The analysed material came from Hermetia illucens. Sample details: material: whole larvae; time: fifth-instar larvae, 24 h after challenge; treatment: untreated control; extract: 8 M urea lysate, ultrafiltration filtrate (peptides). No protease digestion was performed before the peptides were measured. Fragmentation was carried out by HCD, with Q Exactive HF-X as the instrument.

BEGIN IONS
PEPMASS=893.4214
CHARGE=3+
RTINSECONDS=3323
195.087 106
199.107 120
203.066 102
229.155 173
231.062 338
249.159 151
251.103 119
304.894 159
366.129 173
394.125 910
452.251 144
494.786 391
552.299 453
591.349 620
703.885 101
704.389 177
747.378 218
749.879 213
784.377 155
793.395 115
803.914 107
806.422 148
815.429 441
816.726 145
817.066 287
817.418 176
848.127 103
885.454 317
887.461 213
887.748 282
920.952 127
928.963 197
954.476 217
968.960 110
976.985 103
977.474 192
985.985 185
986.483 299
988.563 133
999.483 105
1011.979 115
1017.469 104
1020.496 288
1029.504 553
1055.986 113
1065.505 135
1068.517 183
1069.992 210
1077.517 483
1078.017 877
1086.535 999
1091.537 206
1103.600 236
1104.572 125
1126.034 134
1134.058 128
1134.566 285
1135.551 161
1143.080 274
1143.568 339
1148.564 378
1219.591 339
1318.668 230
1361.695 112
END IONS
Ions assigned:
203.066,a(2)+
231.062,b(2)+
251.103,int SY
366.129,a(3)+
394.125,b(3)+
494.786,y(8)++
552.299,y(9)++
747.378,y(12)++
803.914,y(13)++
885.454,y(14)++
887.748,prec-NH3+++
928.963,y(15)++
976.985,y(16)-H2O++
977.474,y(16)-NH3++
985.985,y(16)++
986.483,y(16)++ iso1
988.563,y(8)+
1020.496,y(17)-H2O++
1029.504,y(17)++
1077.517,y(18)-H2O++
1078.017,y(18)-NH3++
1086.535,y(18)++
1103.600,y(9)+
1134.058,y(19)-H2O++
1134.566,y(19)-NH3++
1143.080,y(19)++
Assignment: DDYLNSNSYIQFDDEARRIRTS, 0.99
PTMs: none
Calculated monoisotopic mass: 2677.2368 Da
Precursor mass error: +2.1 ppm
Intensity explained: 55%
Bonds covered: 11 of 21
From protein: Uncharacterized protein (HERILL_LOCUS12711, A0A7R8YYK9)
Precursor neutral mass: 2677.242 Da